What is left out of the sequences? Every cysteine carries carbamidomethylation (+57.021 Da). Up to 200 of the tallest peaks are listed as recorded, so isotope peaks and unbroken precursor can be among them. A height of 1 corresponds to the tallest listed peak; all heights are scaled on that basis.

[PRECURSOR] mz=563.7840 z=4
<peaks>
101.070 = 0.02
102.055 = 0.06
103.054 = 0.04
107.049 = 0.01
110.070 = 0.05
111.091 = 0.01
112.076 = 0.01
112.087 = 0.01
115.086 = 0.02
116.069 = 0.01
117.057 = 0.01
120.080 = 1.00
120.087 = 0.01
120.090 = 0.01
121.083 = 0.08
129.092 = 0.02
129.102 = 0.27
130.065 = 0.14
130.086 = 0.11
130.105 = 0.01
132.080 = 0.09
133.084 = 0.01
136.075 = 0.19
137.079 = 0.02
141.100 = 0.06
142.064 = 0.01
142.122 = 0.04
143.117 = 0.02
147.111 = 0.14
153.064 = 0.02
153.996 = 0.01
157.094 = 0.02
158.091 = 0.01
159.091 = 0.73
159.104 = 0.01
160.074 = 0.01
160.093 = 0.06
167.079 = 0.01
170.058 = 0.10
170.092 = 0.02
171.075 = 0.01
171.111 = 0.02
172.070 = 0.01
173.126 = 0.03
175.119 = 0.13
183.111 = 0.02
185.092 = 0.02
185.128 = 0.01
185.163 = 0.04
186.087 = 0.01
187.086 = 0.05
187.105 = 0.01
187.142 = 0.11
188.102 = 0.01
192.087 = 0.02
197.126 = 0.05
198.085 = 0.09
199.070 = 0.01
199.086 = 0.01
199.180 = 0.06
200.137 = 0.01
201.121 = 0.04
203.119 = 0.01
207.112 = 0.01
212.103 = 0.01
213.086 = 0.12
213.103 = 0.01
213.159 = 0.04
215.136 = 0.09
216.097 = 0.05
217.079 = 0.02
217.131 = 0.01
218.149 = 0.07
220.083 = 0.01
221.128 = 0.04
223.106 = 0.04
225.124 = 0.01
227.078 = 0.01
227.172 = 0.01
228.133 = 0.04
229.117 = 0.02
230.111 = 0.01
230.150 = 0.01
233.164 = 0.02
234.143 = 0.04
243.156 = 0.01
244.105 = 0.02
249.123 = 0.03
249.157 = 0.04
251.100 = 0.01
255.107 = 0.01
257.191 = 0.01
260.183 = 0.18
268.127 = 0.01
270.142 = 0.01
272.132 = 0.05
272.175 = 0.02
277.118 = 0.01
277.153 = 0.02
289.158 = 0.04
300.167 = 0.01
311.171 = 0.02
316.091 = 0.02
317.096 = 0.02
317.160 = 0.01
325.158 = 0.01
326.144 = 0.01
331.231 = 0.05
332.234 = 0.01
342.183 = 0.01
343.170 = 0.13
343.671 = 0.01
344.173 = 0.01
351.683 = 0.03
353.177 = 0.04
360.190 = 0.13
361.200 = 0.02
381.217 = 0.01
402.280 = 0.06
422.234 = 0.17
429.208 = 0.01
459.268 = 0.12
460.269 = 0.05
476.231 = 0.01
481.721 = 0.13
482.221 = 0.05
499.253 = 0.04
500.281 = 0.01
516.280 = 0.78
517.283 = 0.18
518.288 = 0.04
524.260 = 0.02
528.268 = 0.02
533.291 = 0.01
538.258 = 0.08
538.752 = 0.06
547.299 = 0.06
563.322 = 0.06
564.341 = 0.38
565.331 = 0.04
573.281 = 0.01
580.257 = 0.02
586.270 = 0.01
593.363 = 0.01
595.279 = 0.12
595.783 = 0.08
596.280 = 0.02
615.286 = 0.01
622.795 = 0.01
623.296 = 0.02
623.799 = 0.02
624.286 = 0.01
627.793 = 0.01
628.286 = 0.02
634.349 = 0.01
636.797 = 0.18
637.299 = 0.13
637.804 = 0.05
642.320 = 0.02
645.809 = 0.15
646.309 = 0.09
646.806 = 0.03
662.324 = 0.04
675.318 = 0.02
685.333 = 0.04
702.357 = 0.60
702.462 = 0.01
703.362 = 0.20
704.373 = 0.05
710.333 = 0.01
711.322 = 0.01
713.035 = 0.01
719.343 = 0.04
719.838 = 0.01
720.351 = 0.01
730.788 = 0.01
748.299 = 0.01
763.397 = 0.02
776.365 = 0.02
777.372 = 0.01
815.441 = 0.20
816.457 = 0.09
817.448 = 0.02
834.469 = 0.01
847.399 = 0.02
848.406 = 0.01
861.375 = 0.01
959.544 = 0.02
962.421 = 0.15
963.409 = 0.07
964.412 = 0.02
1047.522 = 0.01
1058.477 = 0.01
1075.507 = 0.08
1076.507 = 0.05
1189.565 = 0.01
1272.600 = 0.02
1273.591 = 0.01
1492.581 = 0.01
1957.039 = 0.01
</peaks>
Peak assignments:
Imm-E	102.055
Imm-H	110.070
Imm-R-NH3	112.087
Imm-F	120.080
Imm-F 13C	121.083
internal GV-CO	129.102
internal GV-CO 13C	130.105
internal VA-CO	143.117
internal GV	157.094
y1-NH3	158.091
Imm-W	159.091
Imm-W 13C	160.093
internal VA	171.111
y1	175.119
internal AN	186.087
a2	187.142
internal NT-CO	188.102
b2-H2O	197.126
internal NT-H2O	198.085
internal NT-H2O 13C	199.086
internal IN-CO	200.137
internal DI-CO	201.121
b2	215.136
internal NT	216.097
internal TF-CO	221.128
internal IN	228.133
internal DI	229.117
internal WG	244.105
internal TF	249.123
y2-NH3	272.132
internal LW-CO	272.175
y2	289.158
internal LW	300.167
y3-H2O	342.183
y3-NH3	343.170
y3-NH3 13C	344.173
y6^2+	351.683
y3	360.190
y4	459.268
y4 13C	460.269
b9^2+	481.721
b9^2+ 13C	482.221
y5-NH3	499.253
y5	516.280
y5 13C	517.283
y5 13C2	518.288
b5-H2O	528.268
b10^2+	538.258
b11-H2O^2+	586.270
b11^2+	595.279
b11^2+ 13C	595.783
b11^2+ 13C2	596.280
b12-H2O^2+	636.797
b12-H2O^2+ 13C	637.299
b12-H2O^2+ 13C2	637.804
b12^2+	645.809
b12^2+ 13C	646.309
b12^2+ 13C2	646.806
b6	675.318
y6-NH3	685.333
y6	702.357
y6 13C	703.362
b13-H2O^2+	710.333
b13^2+	719.343
b7	776.365
b7 13C	777.372
y7	815.441
b8	847.399
b8 13C	848.406
b9	962.421
b10	1075.507
b10 13C	1076.507
b11	1189.565
b12-H2O	1272.600
ID: LTGHHETADINTFLWGVANR
How sure: 0.99
Molecular formula: C100H150N30O30
Share of listed intensity explained: 64%
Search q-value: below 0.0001
Order not fixed by the main ion series: L1-T2, G3-E6

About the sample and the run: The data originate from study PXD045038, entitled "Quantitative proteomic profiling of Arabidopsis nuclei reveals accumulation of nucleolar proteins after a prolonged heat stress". Biological source: Arabidopsis thaliana. The study asks how heat stress changes the nuclear proteome of Arabidopsis seedlings. Nuclei were isolated from 15-day-old Col-0 seedlings at 22 °C, after 37 °C for 4 h or 24 h, and after 24 h recovery at 22 °C, with three biological replicates each, and analysed by label-free quantification. The sample: strain: Col-0; material: seedling nuclei; time: 15-day-old seedlings; medium: MS medium with 1% sucrose; extract: nuclear protein extract. The proteins had been digested by trypsin. Mass spectrometer: Q Exactive Plus.